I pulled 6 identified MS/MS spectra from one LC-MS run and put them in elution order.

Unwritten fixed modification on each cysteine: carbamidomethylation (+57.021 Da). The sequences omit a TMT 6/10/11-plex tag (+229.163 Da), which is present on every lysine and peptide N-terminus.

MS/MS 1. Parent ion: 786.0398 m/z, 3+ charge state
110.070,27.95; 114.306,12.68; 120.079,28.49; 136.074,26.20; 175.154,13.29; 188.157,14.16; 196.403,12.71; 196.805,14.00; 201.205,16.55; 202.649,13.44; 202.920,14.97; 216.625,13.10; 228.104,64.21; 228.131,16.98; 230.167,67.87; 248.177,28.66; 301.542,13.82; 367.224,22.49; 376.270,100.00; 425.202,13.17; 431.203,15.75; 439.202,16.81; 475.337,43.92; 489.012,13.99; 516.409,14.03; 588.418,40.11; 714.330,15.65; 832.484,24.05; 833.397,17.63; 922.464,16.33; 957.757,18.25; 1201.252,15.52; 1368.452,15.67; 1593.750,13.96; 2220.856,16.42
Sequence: HMSEFM[+15.9949]ECNLDELVK
Reliability: 90%
Elemental formula: C95[13C]8H164N22[15N]2O32S3
Measured neutral mass: 2355.098 Da
Peak annotations: 376.270 [y1] | 230.167 [tag ion] | 475.337 [y2] | 588.418 [y3] | 120.079 [imm(F)] | 110.070 [imm(H)] | 832.484 [y5] | 367.224 [b1] | 431.203 [b5++] | 714.330 [b4]

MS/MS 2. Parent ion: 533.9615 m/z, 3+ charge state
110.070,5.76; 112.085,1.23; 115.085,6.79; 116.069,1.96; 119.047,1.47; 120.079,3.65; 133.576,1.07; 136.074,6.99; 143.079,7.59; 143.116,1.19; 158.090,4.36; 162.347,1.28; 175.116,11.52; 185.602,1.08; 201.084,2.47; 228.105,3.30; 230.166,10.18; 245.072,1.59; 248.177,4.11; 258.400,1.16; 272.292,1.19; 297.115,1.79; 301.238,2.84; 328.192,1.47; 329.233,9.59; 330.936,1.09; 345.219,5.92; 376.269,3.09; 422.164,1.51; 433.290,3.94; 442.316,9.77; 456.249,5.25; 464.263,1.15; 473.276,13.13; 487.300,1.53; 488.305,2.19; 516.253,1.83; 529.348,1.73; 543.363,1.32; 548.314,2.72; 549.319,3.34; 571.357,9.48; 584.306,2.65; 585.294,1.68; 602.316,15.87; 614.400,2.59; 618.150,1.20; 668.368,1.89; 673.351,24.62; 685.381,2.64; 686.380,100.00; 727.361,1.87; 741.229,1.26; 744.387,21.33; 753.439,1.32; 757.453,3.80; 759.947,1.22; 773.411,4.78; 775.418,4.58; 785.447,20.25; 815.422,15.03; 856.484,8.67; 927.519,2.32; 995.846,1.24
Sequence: VLEDVAAAEQGLR
Reliability: 99%
Elemental formula: C66[13C]4H119N18[15N]O23
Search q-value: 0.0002
Measured neutral mass: 1598.863 Da
Peak annotations: 686.380 [b4] | 673.351 [y6] | 744.387 [y7] | 785.447 [b5] | 602.316 [y5] | 815.422 [y8] | 473.276 [y4] | 175.116 [y1] | 230.166 [tag ion] | 442.316 [b2] | 329.233 [b1] | 571.357 [b3] | 856.484 [b6] | 143.079 [int. AA] | 115.085 [int. AA-CO] | 345.219 [y3] | 456.249 [y4-NH3] | 158.090 [y1-NH3] | 757.453 [a5] | 301.238 [a1] | 584.306 [y5-H2O] | 201.084 [int. AE] | 927.519 [b7] | 668.368 [b4-H2O] | 727.361 [y7-NH3] | 585.294 [y5-NH3] | 245.072 [int. ED] | 328.192 [y3-NH3] | 543.363 [a3] | 112.085 [imm(R-NH3)]

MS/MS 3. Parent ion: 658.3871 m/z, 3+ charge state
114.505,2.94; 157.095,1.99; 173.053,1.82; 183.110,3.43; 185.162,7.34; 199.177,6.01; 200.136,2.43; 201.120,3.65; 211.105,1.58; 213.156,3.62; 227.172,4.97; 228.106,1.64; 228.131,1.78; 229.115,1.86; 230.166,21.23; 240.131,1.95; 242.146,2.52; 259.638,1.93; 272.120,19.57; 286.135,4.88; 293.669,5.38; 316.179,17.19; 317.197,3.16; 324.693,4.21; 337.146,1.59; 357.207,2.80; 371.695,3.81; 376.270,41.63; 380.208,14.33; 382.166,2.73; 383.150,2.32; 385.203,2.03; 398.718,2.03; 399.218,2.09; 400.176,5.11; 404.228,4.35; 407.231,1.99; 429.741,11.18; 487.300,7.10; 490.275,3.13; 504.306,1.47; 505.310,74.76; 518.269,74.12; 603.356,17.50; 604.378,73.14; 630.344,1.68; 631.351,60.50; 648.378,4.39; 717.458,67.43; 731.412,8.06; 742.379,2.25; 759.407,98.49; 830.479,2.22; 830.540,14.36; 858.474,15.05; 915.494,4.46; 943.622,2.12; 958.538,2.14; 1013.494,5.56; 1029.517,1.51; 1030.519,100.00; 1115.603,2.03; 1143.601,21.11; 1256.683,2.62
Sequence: SSNIQVGDLILVEK
Reliability: 99%
Elemental formula: C82[13C]8H155N19[15N]2O27
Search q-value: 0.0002
Measured neutral mass: 1972.139 Da
Peak annotations: 1030.519 [b8] | 759.407 [b5] | 505.310 [y2] | 518.269 [b3] | 604.378 [y3] | 717.458 [y4] | 631.351 [b4] | 376.270 [y1] | 230.166 [tag ion] | 1143.601 [b9] | 272.120 [int. VGD] | 603.356 [a4] | 858.474 [b6] | 830.540 [y5] | 731.412 [a5] | 185.162 [int. LV-CO] | 487.300 [y2-H2O] | 199.177 [int. LI-CO] | 1013.494 [b8-NH3] | 400.176 [int. QVGD] | 227.172 [int. LI] | 286.135 [int. GDL] | 915.494 [b7] | 404.228 [b2] | 201.120 [int. DL-CO] | 213.156 [int. LV] | 317.197 [b1] | 490.275 [a3] | 1256.683 [b10] | 242.146 [int. IQ] | 200.136 [int. NI-CO] | 742.379 [b5-NH3] | 830.479 [a6] | 943.622 [y6] | 399.218 [int. GDLI] | 385.203 [int. VGDL] | 1115.603 [a9] | 157.095 [int. VG] | 229.115 [int. DL] | 173.053 [int. GD] | 228.131 [int. NI]

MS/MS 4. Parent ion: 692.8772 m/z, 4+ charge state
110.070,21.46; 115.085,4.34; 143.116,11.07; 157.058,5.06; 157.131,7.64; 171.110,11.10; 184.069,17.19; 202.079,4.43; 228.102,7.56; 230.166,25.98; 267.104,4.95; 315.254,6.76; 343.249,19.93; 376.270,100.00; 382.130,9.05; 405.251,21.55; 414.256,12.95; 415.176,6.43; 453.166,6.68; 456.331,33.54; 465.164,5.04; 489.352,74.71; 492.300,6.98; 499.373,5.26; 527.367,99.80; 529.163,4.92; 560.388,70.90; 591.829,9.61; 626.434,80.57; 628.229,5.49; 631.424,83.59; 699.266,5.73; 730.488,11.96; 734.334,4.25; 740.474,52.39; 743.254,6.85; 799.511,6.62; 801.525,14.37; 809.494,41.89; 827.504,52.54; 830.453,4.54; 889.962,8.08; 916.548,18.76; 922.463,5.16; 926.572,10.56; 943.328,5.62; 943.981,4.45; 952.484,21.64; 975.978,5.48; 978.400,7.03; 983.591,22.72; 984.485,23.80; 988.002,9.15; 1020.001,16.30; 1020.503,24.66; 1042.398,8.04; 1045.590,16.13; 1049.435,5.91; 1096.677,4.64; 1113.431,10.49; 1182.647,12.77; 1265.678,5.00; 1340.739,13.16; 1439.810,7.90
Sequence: ILAVNSVGLEDVM[+15.9949]HEDAVAALK
Reliability: 99%
Elemental formula: C116[13C]8H208N28[15N]2O38S
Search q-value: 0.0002
Measured neutral mass: 2767.480 Da
Peak annotations: 376.270 [y1] | 527.367 [b3] | 631.424 [y4] | 626.434 [b4] | 489.352 [y2] | 560.388 [y3] | 827.504 [b6] | 740.474 [b5] | 809.494 [b6-H2O] | 456.331 [b2] | 230.166 [tag ion] | 1020.503 [b17++ isotope] | 984.485 [b16++] | 983.591 [b8] | 110.070 [imm(H)] | 343.249 [b1] | 916.548 [y7] | 184.069 [int. NS-H2O] | 1020.001 [b17++] | 1045.590 [y8] | 801.525 [y6] | 1340.739 [b11] | 1182.647 [y9] | 730.488 [y5] | 171.110 [int. AV] | 143.116 [int. AV-CO] | 926.572 [b7] | 591.829 [y9++] | 382.130 [int. HED] | 1439.810 [b12] | 315.254 [a1] | 453.166 [int. HEDA] | 799.511 [a6] | 415.176 [int. GLED] | 975.978 [b16-NH3++] | 499.373 [a3] | 1265.678 [y10-CH4SO] | 267.104 [int. HE] | 529.163 [int. M[+15.9949]HED] | 1096.677 [b9] | 202.079 [int. NS]

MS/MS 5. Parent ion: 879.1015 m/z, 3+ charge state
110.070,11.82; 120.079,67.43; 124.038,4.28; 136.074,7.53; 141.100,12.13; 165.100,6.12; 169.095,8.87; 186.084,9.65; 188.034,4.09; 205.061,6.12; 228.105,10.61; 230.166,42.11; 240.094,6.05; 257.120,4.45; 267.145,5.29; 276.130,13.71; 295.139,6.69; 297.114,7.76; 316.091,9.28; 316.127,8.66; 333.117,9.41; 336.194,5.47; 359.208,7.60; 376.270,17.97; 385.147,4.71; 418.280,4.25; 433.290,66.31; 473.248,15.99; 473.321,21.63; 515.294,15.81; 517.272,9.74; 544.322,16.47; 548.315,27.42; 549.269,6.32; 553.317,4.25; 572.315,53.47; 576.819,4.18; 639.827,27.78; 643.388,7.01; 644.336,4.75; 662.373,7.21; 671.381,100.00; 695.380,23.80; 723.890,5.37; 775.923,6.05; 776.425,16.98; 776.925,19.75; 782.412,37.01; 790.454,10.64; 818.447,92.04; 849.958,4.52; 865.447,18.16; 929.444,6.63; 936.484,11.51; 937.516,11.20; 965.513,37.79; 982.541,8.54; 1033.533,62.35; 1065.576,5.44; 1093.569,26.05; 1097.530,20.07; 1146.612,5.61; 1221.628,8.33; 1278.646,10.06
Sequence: ENVVFFQQGM[+15.9949]LPAM[+15.9949]SFDGK
Reliability: 99%
Elemental formula: C113[13C]8H185N25[15N]2O34S2
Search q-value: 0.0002
Measured neutral mass: 2634.283 Da
Peak annotations: 671.381 [b4] | 818.447 [b5] | 120.079 [imm(F)] | 433.290 [y2] | 1033.533 [y8-CH4SO] | 572.315 [b3] | 230.166 [tag ion] | 965.513 [b6] | 782.412 [y5] | 548.315 [y3] | 1093.569 [b7] | 695.380 [y4] | 1097.530 [y8] | 865.447 [y6-CH4SO] | 376.270 [y1] | 544.322 [a3] | 473.248 [b2] | 276.130 [int. FQ] | 141.100 [int. PA-CO] | 936.484 [y7-CH4SO] | 937.516 [a6] | 790.454 [a5] | 1278.646 [b9] | 517.272 [y8-CH4SO++] | 186.084 [int. QG] | 333.117 [int. QGM[+15.9949]] | 169.095 [int. PA] | 316.127 [int. PAM[+15.9949]] | 1221.628 [b8] | 359.208 [b1] | 643.388 [a4] | 295.139 [int. FF] | 929.444 [y6] | 549.269 [y8++] | 205.061 [int. GM[+15.9949]] | 1146.612 [y9-CH4SO] | 1065.576 [a7] | 267.145 [int. FF-CO] | 257.120 [int. QQ]

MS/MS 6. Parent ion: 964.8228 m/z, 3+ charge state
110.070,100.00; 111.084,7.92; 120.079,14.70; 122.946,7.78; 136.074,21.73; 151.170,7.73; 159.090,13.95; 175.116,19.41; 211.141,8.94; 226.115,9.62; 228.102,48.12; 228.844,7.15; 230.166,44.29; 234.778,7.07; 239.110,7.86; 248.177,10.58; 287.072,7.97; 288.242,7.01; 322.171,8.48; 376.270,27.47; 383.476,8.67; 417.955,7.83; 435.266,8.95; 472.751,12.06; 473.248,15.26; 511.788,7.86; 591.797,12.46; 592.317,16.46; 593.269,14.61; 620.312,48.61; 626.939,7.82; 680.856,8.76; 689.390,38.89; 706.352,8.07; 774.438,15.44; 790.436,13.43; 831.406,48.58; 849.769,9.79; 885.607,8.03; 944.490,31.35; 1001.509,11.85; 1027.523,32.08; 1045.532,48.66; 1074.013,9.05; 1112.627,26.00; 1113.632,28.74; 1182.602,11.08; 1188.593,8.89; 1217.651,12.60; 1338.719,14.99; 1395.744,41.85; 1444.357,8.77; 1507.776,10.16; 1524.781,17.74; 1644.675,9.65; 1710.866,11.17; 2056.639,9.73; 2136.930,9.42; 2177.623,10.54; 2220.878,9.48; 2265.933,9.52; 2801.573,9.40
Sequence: ENFPNLTHWEGPEPLQPLEFLR
Reliability: 99%
Elemental formula: C132[13C]4H199N32[15N]O37
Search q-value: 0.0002
Measured neutral mass: 2891.447 Da
Peak annotations: 110.070 [imm(H)] | 1045.532 [b7] | 620.312 [b3] | 831.406 [b5] | 230.166 [tag ion] | 1395.744 [y12] | 1027.523 [b7-H2O] | 944.490 [b6] | 1113.632 [y9 isotope] | 1112.627 [y9] | 175.116 [y1] | 1524.781 [y13] | 592.317 [a3] | 774.438 [y6] | 473.248 [b2] | 1338.719 [y11] | 120.079 [imm(F)] | 159.090 [imm(W)] | 591.797 [b8++] | 1710.866 [y14] | 1182.602 [b8] | 226.115 [int. QP] | 435.266 [y3] | 211.141 [int. PL] | 239.110 [int. TH]

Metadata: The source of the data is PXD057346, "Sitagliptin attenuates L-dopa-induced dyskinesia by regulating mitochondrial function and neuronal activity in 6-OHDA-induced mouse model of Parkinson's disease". The sample under study is from Mus musculus. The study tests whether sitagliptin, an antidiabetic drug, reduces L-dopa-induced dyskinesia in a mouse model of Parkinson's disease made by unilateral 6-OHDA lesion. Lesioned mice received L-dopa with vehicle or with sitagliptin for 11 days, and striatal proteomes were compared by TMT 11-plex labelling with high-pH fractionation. Recorded for this sample: run type: fraction series; material: striatum; mixed conditions: vehicle + L-dopa and sitagliptin + L-dopa; fraction: fraction 05. The digest was prepared with trypsin. The measurements used Orbitrap Exploris 240 as the mass spectrometer and HCD for fragmentation.